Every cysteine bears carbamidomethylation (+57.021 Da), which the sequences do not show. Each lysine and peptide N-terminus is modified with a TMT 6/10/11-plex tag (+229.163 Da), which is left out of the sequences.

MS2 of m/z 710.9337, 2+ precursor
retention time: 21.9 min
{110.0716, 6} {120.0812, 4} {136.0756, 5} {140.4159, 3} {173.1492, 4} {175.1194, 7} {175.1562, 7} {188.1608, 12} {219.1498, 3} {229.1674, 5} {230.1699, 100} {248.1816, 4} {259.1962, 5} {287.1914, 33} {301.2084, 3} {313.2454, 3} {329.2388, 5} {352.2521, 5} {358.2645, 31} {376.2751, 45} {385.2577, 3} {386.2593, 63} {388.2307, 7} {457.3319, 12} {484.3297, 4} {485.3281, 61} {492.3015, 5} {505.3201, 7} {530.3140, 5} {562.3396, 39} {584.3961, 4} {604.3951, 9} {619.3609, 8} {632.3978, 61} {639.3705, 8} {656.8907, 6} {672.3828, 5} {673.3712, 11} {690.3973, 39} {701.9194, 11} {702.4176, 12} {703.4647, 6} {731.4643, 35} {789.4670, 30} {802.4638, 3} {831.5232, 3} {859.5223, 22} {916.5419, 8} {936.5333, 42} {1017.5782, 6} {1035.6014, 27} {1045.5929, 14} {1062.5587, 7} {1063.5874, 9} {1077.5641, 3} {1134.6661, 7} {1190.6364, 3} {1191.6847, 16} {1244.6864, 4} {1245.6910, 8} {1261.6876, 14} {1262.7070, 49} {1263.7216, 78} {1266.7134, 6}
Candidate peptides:
#1 GVVFVQGEK, 0.99
Formula: C60[13C]8H111N13[15N]2O17; Monoisotopic mass: 1419.8491 Da; Backbone bonds with an ion: 8 of 8; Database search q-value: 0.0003
Fragment assignments:
{110.0716, 6} [unknown] {120.0812, 4} [F immonium] {136.0756, 5} [unknown] {140.4159, 3} [unknown] {173.1492, 4} [unknown] {175.1194, 7} [unknown] {175.1562, 7} [unknown] {188.1608, 12} [unknown] {219.1498, 3} [unknown] {229.1674, 5} [unknown] {230.1699, 100} [tag ion] {248.1816, 4} [unknown] {259.1962, 5} [a1] {287.1914, 33} [b1] {301.2084, 3} [unknown] {313.2454, 3} [unknown] {329.2388, 5} [unknown] {352.2521, 5} [unknown] {358.2645, 31} [a2] {376.2751, 45} [y1] {385.2577, 3} [unknown] {386.2593, 63} [b2] {388.2307, 7} [unknown] {457.3319, 12} [a3] {484.3297, 4} [unknown] {485.3281, 61} [b3] {492.3015, 5} [unknown] {505.3201, 7} [y2] {530.3140, 5} [unknown] {562.3396, 39} [y3] {584.3961, 4} [unknown] {604.3951, 9} [unknown] {619.3609, 8} [unknown] {632.3978, 61} [b4] {639.3705, 8} [unknown] {656.8907, 6} [unknown] {672.3828, 5} [y4-H2O] {673.3712, 11} [y4-NH3] {690.3973, 39} [y4] {701.9194, 11} [precursor-H2O²⁺] {702.4176, 12} [precursor-NH3²⁺] {703.4647, 6} [a5] {731.4643, 35} [b5] {789.4670, 30} [y5] {802.4638, 3} [unknown] {831.5232, 3} [a6] {859.5223, 22} [b6] {916.5419, 8} [b7] {936.5333, 42} [y6] {1017.5782, 6} [unknown] {1035.6014, 27} [y7] {1045.5929, 14} [b8] {1062.5587, 7} [unknown] {1063.5874, 9} [unknown] {1077.5641, 3} [unknown] {1134.6661, 7} [y8] {1190.6364, 3} [unknown] {1191.6847, 16} [unknown] {1244.6864, 4} [unknown] {1245.6910, 8} [unknown] {1261.6876, 14} [unknown] {1262.7070, 49} [unknown] {1263.7216, 78} [unknown] {1266.7134, 6} [unknown]

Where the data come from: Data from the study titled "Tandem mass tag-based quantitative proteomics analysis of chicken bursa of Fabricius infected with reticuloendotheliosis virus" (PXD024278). Sampled organism(s): Gallus gallus. Sample conditions: strain: specific-pathogen-free chicken; material: bursa of Fabricius; fraction: 5. For digestion, trypsin was used. Precursors were fragmented using HCD; instrument: Q Exactive Plus.